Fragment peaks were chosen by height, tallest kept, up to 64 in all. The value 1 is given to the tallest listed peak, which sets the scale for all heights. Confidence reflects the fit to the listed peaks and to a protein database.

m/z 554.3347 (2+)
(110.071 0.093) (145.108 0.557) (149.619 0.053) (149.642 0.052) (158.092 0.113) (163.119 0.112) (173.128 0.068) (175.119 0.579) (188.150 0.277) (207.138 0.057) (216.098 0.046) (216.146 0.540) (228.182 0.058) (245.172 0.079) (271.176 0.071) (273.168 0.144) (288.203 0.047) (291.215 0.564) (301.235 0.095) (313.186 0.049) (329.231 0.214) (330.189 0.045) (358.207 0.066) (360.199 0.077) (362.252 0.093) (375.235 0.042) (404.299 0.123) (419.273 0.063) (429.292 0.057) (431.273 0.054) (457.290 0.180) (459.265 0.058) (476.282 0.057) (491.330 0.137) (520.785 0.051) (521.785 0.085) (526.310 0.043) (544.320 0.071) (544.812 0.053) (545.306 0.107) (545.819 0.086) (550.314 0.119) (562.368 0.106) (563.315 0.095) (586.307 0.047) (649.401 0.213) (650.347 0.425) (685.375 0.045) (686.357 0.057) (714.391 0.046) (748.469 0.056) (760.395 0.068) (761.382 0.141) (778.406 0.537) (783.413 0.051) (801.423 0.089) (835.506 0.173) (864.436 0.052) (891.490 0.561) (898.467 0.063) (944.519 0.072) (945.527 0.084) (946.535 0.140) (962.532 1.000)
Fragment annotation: 145.108 (tag ion); 245.172 (a1); 273.168 (b1); 291.215 (y1); 360.199 (b2); 404.299 (y2); 431.273 (a3); 459.265 (b3); 491.330 (y3); 545.819 (precursor-NH3^2+); 562.368 (y4); 649.401 (y5); 686.357 (b6-H2O); 748.469 (y6); 835.506 (y7)
Candidates, best first: {"[+144.1021]-QSVSASIK[+144.1021]": "99%"}
PTMs: an iTRAQ 4-plex tag on the N-terminus and an iTRAQ 4-plex tag on K8
Calculated mass: 1106.6539 Da
Error: +0.8 ppm
Intensity explained: 26%
From protein: Hydrocephalus-inducing protein (Hydin, Q80W93)
Residues: 4879-4886
Taxon: Mus musculus

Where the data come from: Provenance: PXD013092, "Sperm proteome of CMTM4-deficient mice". Organism(s): Mus musculus. Sample conditions: material: sperm; itraq mix: Cmtm4 knockout and wild type. For digestion, trypsin was used. Instrument used: Q Exactive.